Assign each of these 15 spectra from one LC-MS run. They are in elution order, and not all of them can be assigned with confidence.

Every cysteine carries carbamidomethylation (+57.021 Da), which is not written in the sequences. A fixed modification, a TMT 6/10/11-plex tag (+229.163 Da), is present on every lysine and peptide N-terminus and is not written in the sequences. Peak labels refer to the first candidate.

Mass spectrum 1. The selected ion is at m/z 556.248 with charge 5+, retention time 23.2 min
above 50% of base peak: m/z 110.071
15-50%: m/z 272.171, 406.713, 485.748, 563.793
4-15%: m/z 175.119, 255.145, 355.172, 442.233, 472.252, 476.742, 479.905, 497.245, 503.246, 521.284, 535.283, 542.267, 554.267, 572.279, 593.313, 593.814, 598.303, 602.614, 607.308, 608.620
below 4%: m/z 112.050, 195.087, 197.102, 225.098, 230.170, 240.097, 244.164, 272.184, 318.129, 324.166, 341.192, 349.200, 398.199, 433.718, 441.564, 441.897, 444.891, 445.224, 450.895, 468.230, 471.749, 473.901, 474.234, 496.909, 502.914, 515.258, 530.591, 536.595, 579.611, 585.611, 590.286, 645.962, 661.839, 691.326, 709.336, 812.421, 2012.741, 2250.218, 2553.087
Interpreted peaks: H immonium = 110.071, y2+ = 272.171, b5++ = 406.713, b9++ = 563.793, b7++ = 485.748, b10++ = 607.308, b10-H2O++ = 598.303, y1+ = 175.119, b7-H2O++ = 476.742, b6++ = 442.233, y6-H3PO4+ = 572.279, b12+++ = 479.905, y2-NH3+ = 255.145, b8++ = 535.283, y7-H3PO4++ = 355.172, internal SH = 225.098, b5-NH3++ = 398.199, internal HG = 195.087, internal SH-CO = 197.102, y7-H3PO4+ = 709.336, b11+++ = 450.895, y3-H3PO4+ = 341.192, b7+++ = 324.166, b6-NH3++ = 433.718, internal STE = 318.129, b5+ = 812.421, b4++ = 349.200, b15+++ = 585.611, y5-H3PO4+ = 515.258, intact tag = 230.170
What it could be:
1. RSHSDASVGSHSSTESEHGSSS[Phospho]PR [probable]
Explained intensity: 74% | Taxon: Homo sapiens | Precursor neutral mass: 2776.204 Da

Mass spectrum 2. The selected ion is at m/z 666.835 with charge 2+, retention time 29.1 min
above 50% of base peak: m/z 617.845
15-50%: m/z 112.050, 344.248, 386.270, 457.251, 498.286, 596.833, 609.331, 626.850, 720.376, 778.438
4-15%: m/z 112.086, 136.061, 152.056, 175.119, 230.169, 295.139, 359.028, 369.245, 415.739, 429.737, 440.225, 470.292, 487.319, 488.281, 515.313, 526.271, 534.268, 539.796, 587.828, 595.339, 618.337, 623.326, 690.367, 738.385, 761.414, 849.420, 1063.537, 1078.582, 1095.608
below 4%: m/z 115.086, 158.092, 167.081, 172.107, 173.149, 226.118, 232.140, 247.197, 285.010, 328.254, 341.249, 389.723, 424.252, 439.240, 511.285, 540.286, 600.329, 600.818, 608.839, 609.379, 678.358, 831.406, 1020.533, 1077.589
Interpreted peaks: precursor-H3PO4++ = 617.845, b1+ = 386.270, y4+ = 457.251, y7-H3PO4+ = 720.376, b2-NH3+ = 498.286, b5-H3PO4+ = 778.438, b2+ = 515.313, y1+ = 175.119, intact tag = 230.169, a2+ = 487.319, y5-H3PO4+ = 526.271, R-NH3 immonium = 112.086, y8-H3PO4+ = 849.420, b3-NH3+ = 595.339, y4-NH3+ = 440.225, y6-H3PO4+ = 623.326, y2+ = 232.140, internal PQ = 226.118, y1-NH3+ = 158.092, y4-H2O+ = 439.240, b5-H3PO4++ = 389.723
What it could be:
1. REPPS[Phospho]PQGR [confident]
Explained intensity: 48% | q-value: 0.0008 | Taxon: Homo sapiens | Precursor neutral mass: 1331.655 Da

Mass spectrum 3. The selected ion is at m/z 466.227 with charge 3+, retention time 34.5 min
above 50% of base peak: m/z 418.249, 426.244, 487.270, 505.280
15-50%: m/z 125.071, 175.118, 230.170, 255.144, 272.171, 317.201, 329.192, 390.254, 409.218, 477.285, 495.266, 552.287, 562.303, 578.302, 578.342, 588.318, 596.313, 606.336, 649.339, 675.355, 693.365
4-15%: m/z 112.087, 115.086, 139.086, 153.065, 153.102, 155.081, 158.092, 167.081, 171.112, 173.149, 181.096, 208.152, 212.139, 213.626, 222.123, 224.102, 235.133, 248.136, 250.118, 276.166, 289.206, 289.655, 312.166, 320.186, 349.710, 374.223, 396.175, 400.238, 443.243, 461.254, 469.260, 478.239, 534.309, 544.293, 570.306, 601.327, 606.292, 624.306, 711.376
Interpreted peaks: y4+ = 426.244, b3+ = 505.280, b3-H2O+ = 487.270, b2+ = 418.249, intact tag = 230.170, b1+ = 317.201, a3+ = 477.285, y5-H3PO4+ = 495.266, y2-NH3+ = 255.144, y3+ = 329.192, a2+ = 390.254, b4-H2O+ = 588.318, y1+ = 175.118, y6-H3PO4+ = 596.313, y7-H3PO4+ = 693.365, y2+ = 272.171, y4-NH3+ = 409.218, b2-H2O+ = 400.238, y4++ = 213.626, y5-H3PO4++ = 248.136, a1+ = 289.206, y3-NH3+ = 312.166, R-NH3 immonium = 112.087, y1-NH3+ = 158.092, y7++ = 396.175, internal PG = 155.081
What it could be:
1. STSTPTS[Phospho]PGPR [confident]
Explained intensity: 61% | Taxon: Homo sapiens | Precursor neutral mass: 1395.659 Da

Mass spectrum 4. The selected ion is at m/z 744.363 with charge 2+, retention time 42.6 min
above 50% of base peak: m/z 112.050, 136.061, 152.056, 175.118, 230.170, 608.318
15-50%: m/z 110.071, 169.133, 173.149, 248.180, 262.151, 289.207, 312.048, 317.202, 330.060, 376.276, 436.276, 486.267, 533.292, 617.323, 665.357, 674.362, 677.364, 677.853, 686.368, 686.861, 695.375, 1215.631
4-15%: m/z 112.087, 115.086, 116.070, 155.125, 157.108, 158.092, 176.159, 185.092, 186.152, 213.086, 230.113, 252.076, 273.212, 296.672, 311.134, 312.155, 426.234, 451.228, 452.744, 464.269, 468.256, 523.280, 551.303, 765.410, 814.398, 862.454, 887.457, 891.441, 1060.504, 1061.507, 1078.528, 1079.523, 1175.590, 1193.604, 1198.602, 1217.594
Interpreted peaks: y1+ = 175.118, intact tag = 230.170, b9-H3PO4++ = 608.318, precursor-H3PO4++ = 695.375, b1+ = 317.202, b9-H3PO4+ = 1215.631, y4+ = 486.267, a2+ = 436.276, a1+ = 289.207, b3-H2O+ = 533.292, b6-H3PO4++ = 452.744, b2+ = 464.269, y1-NH3+ = 158.092, y4-H2O+ = 468.256, R-NH3 immonium = 112.087, b3+ = 551.303, internal PVD = 312.155, y1-H2O+ = 157.108
What it could be:
1. SFSS[Phospho]QRPVDR [probable]
2. SFS[Phospho]SQRPVDR [unlikely]
Explained intensity: 37% | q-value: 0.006 | Taxon: Homo sapiens | Precursor neutral mass: 1486.711 Da

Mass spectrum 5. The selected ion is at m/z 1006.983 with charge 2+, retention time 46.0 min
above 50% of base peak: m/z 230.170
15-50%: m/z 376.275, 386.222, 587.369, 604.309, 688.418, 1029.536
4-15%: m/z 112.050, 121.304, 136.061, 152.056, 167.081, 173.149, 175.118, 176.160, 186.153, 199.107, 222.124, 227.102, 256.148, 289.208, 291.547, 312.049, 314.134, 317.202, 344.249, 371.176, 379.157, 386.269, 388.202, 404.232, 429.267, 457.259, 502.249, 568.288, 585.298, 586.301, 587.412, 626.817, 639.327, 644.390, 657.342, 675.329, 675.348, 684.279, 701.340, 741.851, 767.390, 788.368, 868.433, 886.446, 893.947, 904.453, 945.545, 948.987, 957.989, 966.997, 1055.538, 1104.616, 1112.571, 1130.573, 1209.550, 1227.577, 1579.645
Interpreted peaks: intact tag = 230.170, y3+ = 587.369, y4+ = 688.418, y7+ = 1029.536, y1+ = 376.275, b2-H2O+ = 386.222, b4+ = 604.309, b1+ = 317.202, b4-H2O+ = 586.301, b7-H3PO4+ = 886.446, b5-H2O+ = 657.342, b3-H2O+ = 457.259, b10-H3PO4+ = 1227.577, precursor-H3PO4++ = 957.989, b5+ = 675.348, b2+ = 404.232, internal DTP = 314.134, a1+ = 289.208, y8-H3PO4+ = 1112.571
What it could be:
1. SSAEAQT[Phospho]PEDTPNK [confident]
Explained intensity: 53% | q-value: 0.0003 | Taxon: Homo sapiens | Precursor neutral mass: 2011.951 Da

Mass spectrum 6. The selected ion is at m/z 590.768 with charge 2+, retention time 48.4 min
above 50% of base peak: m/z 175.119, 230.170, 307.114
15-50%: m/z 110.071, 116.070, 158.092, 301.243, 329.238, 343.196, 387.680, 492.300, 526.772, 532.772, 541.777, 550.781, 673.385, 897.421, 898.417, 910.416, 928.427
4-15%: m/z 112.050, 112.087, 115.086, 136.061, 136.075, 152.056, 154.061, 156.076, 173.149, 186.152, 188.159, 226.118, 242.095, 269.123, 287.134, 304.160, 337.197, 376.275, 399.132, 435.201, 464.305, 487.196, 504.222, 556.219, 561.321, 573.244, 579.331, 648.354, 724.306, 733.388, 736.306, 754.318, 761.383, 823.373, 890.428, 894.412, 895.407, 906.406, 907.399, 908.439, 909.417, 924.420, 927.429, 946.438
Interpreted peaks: intact tag = 230.170, y1+ = 175.119, b1+ = 329.238, precursor-H3PO4++ = 541.777, a1+ = 301.243, b2+ = 492.300, y1-NH3+ = 158.092, R-NH3 immonium = 112.087, b4-H3PO4+ = 648.354, Y immonium = 136.075, y2-NH3+ = 287.134, b3-H2O+ = 561.321, y6-H3PO4+ = 754.318, a2+ = 464.305, y3+ = 435.201, b3+ = 579.331, b6-H3PO4+ = 908.439, y2+ = 304.160, y4-H3PO4+ = 504.222
What it could be:
1. VYSS[Phospho]MER [probable]
Explained intensity: 40% | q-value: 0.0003 | Taxon: Homo sapiens | Precursor neutral mass: 1179.521 Da

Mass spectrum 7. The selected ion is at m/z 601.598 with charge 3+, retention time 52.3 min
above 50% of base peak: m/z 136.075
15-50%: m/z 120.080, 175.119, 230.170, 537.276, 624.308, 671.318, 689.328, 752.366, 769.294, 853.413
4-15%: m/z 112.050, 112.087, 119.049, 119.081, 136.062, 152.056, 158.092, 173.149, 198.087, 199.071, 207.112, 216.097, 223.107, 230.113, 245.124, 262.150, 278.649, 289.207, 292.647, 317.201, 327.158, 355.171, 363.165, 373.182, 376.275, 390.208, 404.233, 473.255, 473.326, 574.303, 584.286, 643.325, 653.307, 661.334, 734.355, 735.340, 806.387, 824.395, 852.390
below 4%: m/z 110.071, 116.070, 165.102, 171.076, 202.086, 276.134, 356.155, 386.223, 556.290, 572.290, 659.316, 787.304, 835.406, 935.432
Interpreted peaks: Y immonium = 136.075, y5+ = 624.308, intact tag = 230.170, b5-H3PO4+ = 689.328, y6+ = 752.366, F immonium = 120.080, y4+ = 537.276, y7+ = 853.413, y1+ = 175.119, b5-H2O+ = 769.294, y6-NH3+ = 735.340, b3-H3PO4+ = 473.255, b1+ = 317.201, y2+ = 262.150, y1-NH3+ = 158.092, y3+ = 390.208, y3-NH3+ = 373.182, internal TQ = 230.113, b2+ = 404.233, R-NH3 immonium = 112.087, internal QSF = 363.165, y2-NH3+ = 245.124, internal QS-H2O = 198.087, a1+ = 289.207, y6-H2O+ = 734.355, b6-H3PO4+ = 852.390, internal QS = 216.097, b5+ = 787.304, internal FQ = 276.134, b2-H2O+ = 386.223, y7-H2O+ = 835.406
What it could be:
1. SSS[Phospho]ESYTQSFQSR [probable]
2. SSSES[Phospho]YTQSFQSR [unlikely]
Explained intensity: 68% | Taxon: Homo sapiens | Precursor neutral mass: 1801.772 Da

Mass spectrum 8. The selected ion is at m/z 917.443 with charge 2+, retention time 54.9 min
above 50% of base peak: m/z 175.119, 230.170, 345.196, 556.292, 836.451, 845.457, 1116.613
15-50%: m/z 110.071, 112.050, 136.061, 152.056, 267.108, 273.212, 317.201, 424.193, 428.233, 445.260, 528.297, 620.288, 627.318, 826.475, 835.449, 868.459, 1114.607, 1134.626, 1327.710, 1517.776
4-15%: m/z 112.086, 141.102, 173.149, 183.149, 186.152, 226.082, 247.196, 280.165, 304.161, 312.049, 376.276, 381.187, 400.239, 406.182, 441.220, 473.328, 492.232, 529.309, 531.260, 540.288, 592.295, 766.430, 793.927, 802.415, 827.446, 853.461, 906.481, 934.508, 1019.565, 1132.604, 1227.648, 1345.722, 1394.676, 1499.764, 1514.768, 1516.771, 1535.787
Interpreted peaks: intact tag = 230.170, b3-CH4SO+ = 556.292, y1+ = 175.119, b1+ = 345.196, y10-H3PO4+ = 1116.613, H immonium = 110.071, a1+ = 317.201, b2-CH4SO+ = 428.233, precursor-H3PO4++ = 868.459, y3-NH3+ = 424.193, b3+ = 620.288, y5+ = 627.318, R-NH3 immonium = 112.086, y3+ = 441.220, a3+ = 592.295, y2+ = 304.161, b5-CH4SO+ = 766.430, y8-H3PO4+ = 906.481, y4+ = 540.288, b2+ = 492.232, y9-H3PO4+ = 1019.565
What it could be:
1. DM[Oxidation]QPLS[Phospho]PISVHER [confident]
Explained intensity: 46% | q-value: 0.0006 | Taxon: Homo sapiens | Precursor neutral mass: 1832.871 Da

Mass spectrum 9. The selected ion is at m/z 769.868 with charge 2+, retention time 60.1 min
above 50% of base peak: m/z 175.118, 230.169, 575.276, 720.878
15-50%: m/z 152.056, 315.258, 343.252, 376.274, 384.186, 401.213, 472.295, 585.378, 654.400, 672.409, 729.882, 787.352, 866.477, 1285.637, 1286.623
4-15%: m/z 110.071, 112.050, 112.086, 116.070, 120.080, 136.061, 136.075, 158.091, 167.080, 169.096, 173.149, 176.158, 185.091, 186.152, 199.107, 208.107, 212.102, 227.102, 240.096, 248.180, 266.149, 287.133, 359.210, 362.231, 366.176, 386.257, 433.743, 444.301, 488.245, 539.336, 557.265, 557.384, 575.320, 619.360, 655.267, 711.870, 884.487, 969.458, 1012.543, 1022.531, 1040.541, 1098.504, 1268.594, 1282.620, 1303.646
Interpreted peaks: intact tag = 230.169, y5+ = 575.276, y1+ = 175.118, precursor-H3PO4++ = 720.878, b2+ = 472.295, b4-H3PO4+ = 654.400, y3-NH3+ = 384.186, y7+ = 787.352, b1+ = 343.252, a1+ = 315.258, b3+ = 585.378, b6-H3PO4+ = 866.477, y3+ = 401.213, internal PE = 227.102, R-NH3 immonium = 112.086, y9-H3PO4+ = 969.458, y10-H3PO4+ = 1098.504, a2+ = 444.301, y1-NH3+ = 158.091, y5-H2O+ = 557.265, b8-H3PO4+ = 1040.541, internal PE-CO = 199.107, a3+ = 557.384, internal SP-H2O = 167.080, y4+ = 488.245, internal SP = 185.091, y2-NH3+ = 287.133
What it could be:
1. LEIS[Phospho]PDSSPER [confident]
Explained intensity: 64% | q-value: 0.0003 | Taxon: Homo sapiens | Precursor neutral mass: 1537.721 Da

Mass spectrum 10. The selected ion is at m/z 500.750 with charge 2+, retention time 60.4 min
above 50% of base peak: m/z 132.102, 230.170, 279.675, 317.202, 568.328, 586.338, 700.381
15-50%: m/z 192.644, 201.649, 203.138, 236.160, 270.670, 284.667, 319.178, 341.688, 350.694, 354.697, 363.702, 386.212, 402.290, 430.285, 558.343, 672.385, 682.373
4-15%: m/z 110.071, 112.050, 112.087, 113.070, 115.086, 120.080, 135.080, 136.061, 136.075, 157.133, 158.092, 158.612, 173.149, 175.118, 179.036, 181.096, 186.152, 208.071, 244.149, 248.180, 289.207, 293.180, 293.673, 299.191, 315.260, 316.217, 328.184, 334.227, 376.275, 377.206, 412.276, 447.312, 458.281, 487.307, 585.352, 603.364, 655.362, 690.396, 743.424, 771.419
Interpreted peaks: b5-H3PO4+ = 700.381, b4-H3PO4+ = 586.338, intact tag = 230.170, b1+ = 317.202, y1+ = 132.102, b2+ = 430.285, a2+ = 402.290, y2+ = 203.138, b6-H3PO4+ = 771.419, a1+ = 289.207, b2-H2O+ = 412.276
What it could be:
1. SISS[Phospho]NAL [probable]
2. SIS[Phospho]SNAL [unlikely]
Explained intensity: 35% | Taxon: Homo sapiens | Precursor neutral mass: 999.485 Da

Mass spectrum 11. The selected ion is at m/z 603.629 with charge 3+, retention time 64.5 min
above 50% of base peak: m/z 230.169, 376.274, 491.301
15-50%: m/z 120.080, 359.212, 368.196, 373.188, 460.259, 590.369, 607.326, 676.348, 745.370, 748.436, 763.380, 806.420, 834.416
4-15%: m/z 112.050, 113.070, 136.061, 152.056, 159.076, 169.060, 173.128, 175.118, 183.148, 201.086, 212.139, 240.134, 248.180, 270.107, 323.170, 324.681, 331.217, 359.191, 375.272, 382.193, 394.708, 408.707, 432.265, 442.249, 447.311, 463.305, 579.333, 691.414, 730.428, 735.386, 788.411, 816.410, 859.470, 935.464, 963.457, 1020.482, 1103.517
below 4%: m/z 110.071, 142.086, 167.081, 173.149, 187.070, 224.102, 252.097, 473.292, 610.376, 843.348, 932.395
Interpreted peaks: y2+ = 491.301, y1+ = 376.274, intact tag = 230.169, b2+ = 460.259, b5-H3PO4+ = 763.380, b6-H3PO4+ = 834.416, F immonium = 120.080, y3+ = 590.369, b4-H3PO4+ = 676.348, b1+ = 359.212, y5+ = 748.436, b3+ = 607.326, b7-H3PO4+ = 963.457, y5-H2O+ = 730.428, internal EG-H2O = 169.060, internal SA = 159.076, y4+ = 691.414, a1+ = 331.217, internal AE = 201.086, b8-H3PO4+ = 1020.482, a3+ = 579.333, b2-H2O+ = 442.249, a2+ = 432.265, y6-H2O+ = 859.470, b6+ = 932.395, b5-H2O+ = 843.348, internal EG = 187.070, y2-H2O+ = 473.292
What it could be:
1. ETFS[Phospho]SAEGTVDK [likely]
2. ETFSS[Phospho]AEGTVDK [unlikely]
Taxon: Homo sapiens | Precursor neutral mass: 1807.865 Da

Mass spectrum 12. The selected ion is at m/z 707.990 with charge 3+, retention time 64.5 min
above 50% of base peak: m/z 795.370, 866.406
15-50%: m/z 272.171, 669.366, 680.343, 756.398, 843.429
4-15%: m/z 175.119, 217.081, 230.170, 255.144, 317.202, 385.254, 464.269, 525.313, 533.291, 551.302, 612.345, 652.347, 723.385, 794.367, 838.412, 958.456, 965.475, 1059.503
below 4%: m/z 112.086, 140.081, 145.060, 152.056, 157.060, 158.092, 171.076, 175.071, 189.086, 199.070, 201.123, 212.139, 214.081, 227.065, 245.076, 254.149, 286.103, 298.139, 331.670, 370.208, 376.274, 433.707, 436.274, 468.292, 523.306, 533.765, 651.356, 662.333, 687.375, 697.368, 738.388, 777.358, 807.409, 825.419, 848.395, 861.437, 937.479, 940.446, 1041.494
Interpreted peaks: b5+ = 795.370, b6+ = 866.406, y7-H3PO4+ = 669.366, y2+ = 272.171, y9-H3PO4+ = 843.429, y8-H3PO4+ = 756.398, b4+ = 680.343, y11-H3PO4+ = 1059.503, y2-NH3+ = 255.144, y5-H3PO4+ = 525.313, b3+ = 551.302, b2+ = 464.269, y10-H3PO4+ = 958.456, intact tag = 230.170, y1+ = 175.119, y6-H3PO4+ = 612.345, b7+ = 965.475, internal SE = 217.081, y3+ = 385.254, b1+ = 317.202, a6+ = 838.412, a4+ = 652.347, b3-H2O+ = 533.291, y4-H3PO4+ = 468.292, internal SE-CO = 189.086, internal VT = 201.123, a7+ = 937.479, y1-NH3+ = 158.092, internal SE-H2O = 199.070, a2+ = 436.274, internal SS = 175.071, b5-H2O+ = 777.358, internal SS-H2O = 157.060, internal ED = 245.076, internal SG = 145.060, a3+ = 523.306, b6-H2O+ = 848.395, R-NH3 immonium = 112.086, internal ED-H2O = 227.065, b4-H2O+ = 662.333
What it could be:
1. SFSEDAVTDSSGSGT[Phospho]LPR [probable]
Explained intensity: 87% | Taxon: Homo sapiens | Precursor neutral mass: 2120.948 Da

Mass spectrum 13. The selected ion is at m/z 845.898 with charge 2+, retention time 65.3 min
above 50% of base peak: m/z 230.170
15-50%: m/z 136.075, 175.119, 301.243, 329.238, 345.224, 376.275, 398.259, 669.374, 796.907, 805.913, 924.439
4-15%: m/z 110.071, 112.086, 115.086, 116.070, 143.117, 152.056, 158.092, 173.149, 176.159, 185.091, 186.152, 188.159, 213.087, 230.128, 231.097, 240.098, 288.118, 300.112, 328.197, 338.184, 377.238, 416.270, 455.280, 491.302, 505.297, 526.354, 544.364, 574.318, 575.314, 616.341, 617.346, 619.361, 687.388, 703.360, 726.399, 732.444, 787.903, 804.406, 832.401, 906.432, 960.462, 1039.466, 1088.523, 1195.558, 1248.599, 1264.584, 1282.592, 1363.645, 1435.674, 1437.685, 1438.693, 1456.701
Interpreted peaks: intact tag = 230.170, y8+ = 924.439, y1+ = 175.119, precursor-H3PO4++ = 796.907, y3+ = 345.224, a1+ = 301.243, b1+ = 329.238, b2-H3PO4+ = 398.259, b5-H3PO4+ = 669.374, Y immonium = 136.075, y12-H3PO4+ = 1264.584, y5+ = 575.314, y1-NH3+ = 158.092, y11+ = 1195.558, internal ET-H2O = 213.087, R-NH3 immonium = 112.086, b6-H3PO4+ = 726.399, y9+ = 1039.466, internal ET = 231.097, y3-NH3+ = 328.197, b3-H3PO4+ = 455.280, y8-H2O+ = 906.432, internal TEG = 288.118, b10-H3PO4+ = 1248.599
What it could be:
1. VS[Phospho]GVDGYETEGIR [confident]
Explained intensity: 57% | Taxon: Homo sapiens | Precursor neutral mass: 1689.781 Da

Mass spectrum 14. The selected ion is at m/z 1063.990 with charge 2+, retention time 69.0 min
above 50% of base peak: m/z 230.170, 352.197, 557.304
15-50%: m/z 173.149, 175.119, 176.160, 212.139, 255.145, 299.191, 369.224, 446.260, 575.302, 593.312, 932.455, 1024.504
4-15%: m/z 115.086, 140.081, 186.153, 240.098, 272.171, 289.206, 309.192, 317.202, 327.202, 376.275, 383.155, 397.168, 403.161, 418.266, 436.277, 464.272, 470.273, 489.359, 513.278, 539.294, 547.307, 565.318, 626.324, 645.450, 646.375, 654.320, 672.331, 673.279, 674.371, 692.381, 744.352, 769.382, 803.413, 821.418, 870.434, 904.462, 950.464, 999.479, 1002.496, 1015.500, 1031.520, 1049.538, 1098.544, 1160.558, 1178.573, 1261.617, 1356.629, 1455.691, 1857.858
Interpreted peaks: y5+ = 557.304, intact tag = 230.170, y3-NH3+ = 352.197, y3+ = 369.224, b3+ = 593.312, y1+ = 175.119, b3-H2O+ = 575.302, y2-NH3+ = 255.145, b6-H2O+ = 932.455, b2-H2O+ = 446.260, b6+ = 950.464, b5-H2O+ = 803.413, b1+ = 317.202, b5+ = 821.418, b8-H2O+ = 1160.558, y4+ = 470.273, a3+ = 565.318, b7-H2O+ = 1031.520, y5-H2O+ = 539.294, b4-H2O+ = 674.371, b7+ = 1049.538, b4+ = 692.381, b2+ = 464.272, b8+ = 1178.573, a1+ = 289.206, b9-H3PO4+ = 1261.617, y2+ = 272.171, y6-NH3+ = 654.320, a2+ = 436.277
What it could be:
1. SFEVEEVET[Phospho]PNSTPPR [probable]
Explained intensity: 58% | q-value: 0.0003 | Taxon: Homo sapiens | Precursor neutral mass: 2125.965 Da

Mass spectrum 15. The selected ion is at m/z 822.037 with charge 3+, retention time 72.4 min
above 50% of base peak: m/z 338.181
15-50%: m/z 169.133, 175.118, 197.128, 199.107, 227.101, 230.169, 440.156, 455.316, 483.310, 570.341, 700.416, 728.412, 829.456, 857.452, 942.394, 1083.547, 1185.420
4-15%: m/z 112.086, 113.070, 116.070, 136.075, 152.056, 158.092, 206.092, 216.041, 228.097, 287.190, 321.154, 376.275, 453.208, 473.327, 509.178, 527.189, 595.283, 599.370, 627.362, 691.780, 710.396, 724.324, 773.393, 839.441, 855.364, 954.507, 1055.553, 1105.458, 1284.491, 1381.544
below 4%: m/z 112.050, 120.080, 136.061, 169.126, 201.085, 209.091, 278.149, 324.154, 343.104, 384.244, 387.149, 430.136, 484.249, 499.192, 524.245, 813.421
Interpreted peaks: y2+ = 338.181, internal PV-CO = 169.133, b7+ = 857.452, y1+ = 175.118, b3+ = 483.310, internal PV = 197.128, intact tag = 230.169, a7+ = 829.456, b6+ = 728.412, internal EP-CO = 199.107, y9+ = 1185.420, y8+ = 942.394, a6+ = 700.416, internal PVY[Phospho] = 440.156, b4+ = 570.341, a3+ = 455.316, b9+ = 1083.547, internal EP = 227.101, b5+ = 627.362, b1+ = 287.190, a9+ = 1055.553, y5+ = 595.283, Y immonium = 136.075, b6-H2O+ = 710.396, Y(ph) immonium = 216.041, y7+ = 855.364, y6+ = 724.324, y11+ = 1381.544, y1-NH3+ = 158.092, y10+ = 1284.491, R-NH3 immonium = 112.086, b7-H2O+ = 839.441, y2-NH3+ = 321.154, internal PVY[Phospho]S = 527.189, y3+ = 453.208, a5+ = 599.370, b8+ = 954.507, b2+ = 384.244, y4+ = 524.245, internal VY[Phospho] = 343.104, internal VY[Phospho]S = 430.136, internal PEP = 324.154, internal EP-H2O = 209.091, internal EAAD = 387.149, internal EA = 201.085
What it could be:
1. GPVSGTEPEPVY[Phospho]SMEAADYR [confident]
Explained intensity: 89% | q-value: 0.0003 | Taxon: Homo sapiens | Precursor neutral mass: 2463.089 Da

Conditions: Taxonomy: Homo sapiens. Cell lysates digested, labelled with tandem mass tags, phosphopeptides enriched by immobilized metal affinity chromatography (stepwise elution fractions); LC-MS/MS on a Q Exactive with MS2-based TMT quantitation. Proteins were subjected to digestion with trypsin. Instrument: Q Exactive.